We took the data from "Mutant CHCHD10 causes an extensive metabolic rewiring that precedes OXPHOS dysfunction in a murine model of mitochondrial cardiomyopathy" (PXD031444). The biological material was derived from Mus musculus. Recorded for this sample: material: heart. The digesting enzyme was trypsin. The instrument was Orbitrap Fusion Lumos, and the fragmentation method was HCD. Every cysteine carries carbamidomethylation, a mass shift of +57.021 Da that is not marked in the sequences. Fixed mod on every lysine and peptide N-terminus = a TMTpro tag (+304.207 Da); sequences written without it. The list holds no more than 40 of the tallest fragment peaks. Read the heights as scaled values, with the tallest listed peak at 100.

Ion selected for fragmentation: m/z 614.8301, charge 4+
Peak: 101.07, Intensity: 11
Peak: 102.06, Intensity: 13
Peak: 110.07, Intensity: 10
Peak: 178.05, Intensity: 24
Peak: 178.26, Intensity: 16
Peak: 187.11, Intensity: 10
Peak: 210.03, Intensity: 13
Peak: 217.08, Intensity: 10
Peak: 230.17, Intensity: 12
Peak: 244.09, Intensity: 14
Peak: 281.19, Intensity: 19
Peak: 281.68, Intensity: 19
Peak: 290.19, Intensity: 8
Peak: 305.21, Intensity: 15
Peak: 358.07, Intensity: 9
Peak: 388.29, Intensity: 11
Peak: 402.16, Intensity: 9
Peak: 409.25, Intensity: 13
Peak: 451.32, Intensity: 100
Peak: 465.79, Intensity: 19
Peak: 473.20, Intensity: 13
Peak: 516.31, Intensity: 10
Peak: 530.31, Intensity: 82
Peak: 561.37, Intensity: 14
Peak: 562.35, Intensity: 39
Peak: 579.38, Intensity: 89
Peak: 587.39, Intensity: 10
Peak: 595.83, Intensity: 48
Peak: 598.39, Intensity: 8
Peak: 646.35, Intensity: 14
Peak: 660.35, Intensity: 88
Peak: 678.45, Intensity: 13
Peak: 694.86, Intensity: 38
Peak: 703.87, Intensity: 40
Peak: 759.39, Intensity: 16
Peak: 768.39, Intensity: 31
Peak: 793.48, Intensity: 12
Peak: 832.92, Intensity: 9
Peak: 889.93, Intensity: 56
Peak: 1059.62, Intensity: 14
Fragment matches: y1 451.32 | y2 579.38 | y2^2 290.19 | y3 678.45 | y4 793.48 | b5^2 409.25 | b6^2 465.79 | b7 1059.62 | b7^2 530.31 | b8^2 595.83 | b9^2 660.35 | b10^2 703.87 | b11^2 768.39 | b13^2 889.93 | y2-H2O 561.37 | y2-NH3 562.35 | y2-NH3^2 281.68 | b10-H2O^2 694.86 | b11-H2O^2 759.39 | int ES 217.08 | int QD 244.09 | immonium Q 101.07 | immonium E 102.06 | cleaved tag 305.21
Peptide matches:
1. RGDALIEMESEQDVQK (99%)
Mods: only the fixed ones
Chemical formula: C91[13C]14H176N24[15N]4O36S
Error: +1.6 ppm
Explained intensity: 80%
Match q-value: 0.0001
Protein's organism: Mus musculus